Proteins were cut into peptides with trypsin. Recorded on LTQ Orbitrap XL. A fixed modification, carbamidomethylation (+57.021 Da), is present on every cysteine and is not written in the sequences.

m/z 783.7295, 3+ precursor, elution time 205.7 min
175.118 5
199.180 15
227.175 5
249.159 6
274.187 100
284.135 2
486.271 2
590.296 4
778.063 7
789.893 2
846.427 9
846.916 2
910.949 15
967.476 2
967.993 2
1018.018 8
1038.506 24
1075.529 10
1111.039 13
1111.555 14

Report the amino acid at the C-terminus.
The residue is arginine (R).

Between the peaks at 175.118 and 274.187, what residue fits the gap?
Here the gap is 99.069, a match for valine (V) with its residue mass of 99.068.

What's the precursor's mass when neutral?
Evaluating 3 × (m/z − 1.00728) gives 2348.167 Da.

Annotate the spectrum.
y1 +R (175.118) | y2 +V (274.187) | y9++ (590.296) | y13++ (789.893) | y14++ +L (846.427) | y15++ +E (910.949) | y16++ +I (967.476) | y17++ +T (1018.018) | y18++ +D (1075.529) | y19++ +A (1111.039) | b18++ (1038.506) | prec-NH3+++ (778.063)

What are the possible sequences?
KADTIELGNLDVWRDFSDVR
Confidence: confident

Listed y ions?
y1, y2, y9, y13, y14, y15, y16, y17, y18 and y19.

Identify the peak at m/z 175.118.
m/z 175.118, ion y1, the last residue (R), charge 1+.